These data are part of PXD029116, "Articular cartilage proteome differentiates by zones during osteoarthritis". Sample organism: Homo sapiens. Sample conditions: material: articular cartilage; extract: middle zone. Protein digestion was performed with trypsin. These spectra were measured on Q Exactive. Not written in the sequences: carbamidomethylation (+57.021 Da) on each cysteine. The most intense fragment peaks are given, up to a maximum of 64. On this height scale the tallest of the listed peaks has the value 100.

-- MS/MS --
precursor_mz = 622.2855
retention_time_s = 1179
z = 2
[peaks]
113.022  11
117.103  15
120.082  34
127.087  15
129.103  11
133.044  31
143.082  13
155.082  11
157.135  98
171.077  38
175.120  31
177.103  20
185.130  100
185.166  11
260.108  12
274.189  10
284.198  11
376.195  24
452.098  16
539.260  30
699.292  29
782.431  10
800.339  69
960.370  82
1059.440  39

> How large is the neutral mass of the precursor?
Evaluating 2 × (m/z − 1.00728) gives 1242.556 Da.

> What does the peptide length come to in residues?
Its length is 11 residues.

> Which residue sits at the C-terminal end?
Arginine (R).

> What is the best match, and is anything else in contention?
ALVCTCYGGSR - 99%

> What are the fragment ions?
Imm-C(cam) 133.044, a2 157.135, y1 175.120, b2 185.130, internal VC 260.108, b3 284.198, y4 376.195, y5 539.260, y6 699.292, y7 800.339, y8 960.370, y9 1059.440

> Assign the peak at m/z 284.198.
mz=284.198; ion=b3; description=the first 3 residues (ALV), charge 1+

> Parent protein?
Fibronectin (FN1, P02751), residues 73 to 83.

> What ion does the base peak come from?
That's b2 at m/z 185.130, in other words the first 2 residues (AL), charge 1+.

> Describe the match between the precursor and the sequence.
Calc. m/z 622.2815, error +6.4 ppm.